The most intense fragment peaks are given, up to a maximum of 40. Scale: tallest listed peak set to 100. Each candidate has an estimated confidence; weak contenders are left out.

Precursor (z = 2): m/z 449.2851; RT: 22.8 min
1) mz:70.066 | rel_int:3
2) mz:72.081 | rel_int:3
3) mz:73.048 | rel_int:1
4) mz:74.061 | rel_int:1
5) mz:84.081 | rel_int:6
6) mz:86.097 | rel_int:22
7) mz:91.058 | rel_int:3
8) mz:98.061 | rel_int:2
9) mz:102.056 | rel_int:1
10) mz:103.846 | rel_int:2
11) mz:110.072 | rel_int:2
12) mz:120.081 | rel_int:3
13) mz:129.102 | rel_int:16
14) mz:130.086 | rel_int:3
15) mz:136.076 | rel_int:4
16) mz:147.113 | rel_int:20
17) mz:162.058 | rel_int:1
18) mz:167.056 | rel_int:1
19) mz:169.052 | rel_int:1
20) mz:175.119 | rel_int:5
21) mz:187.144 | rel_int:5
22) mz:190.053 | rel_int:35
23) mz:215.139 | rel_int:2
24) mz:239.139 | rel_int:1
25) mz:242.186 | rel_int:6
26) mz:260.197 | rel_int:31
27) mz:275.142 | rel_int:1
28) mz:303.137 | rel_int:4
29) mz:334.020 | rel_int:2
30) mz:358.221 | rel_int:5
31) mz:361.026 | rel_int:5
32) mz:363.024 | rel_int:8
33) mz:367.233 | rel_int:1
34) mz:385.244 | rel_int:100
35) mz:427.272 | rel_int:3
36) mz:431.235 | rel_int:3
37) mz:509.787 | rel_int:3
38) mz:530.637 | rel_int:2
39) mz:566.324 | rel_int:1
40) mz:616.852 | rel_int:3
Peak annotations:
| m/z | ion |
|---|---|
| 175.119 | y1 +R |
| 74.061 | a1 |
| 70.066 | imm(P) |
| 86.097 | imm(L/I) |
Sequence: TARAPIIR (uncertain)

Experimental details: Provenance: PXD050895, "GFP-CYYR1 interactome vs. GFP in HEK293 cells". Sample species: Homo sapiens. Recorded for this sample: strain: HEK293; material: cell lysate; extract: GFP-Trap affinity pull-down. Cleavage enzyme: trypsin. These are HCD spectra acquired on Q Exactive HF-X.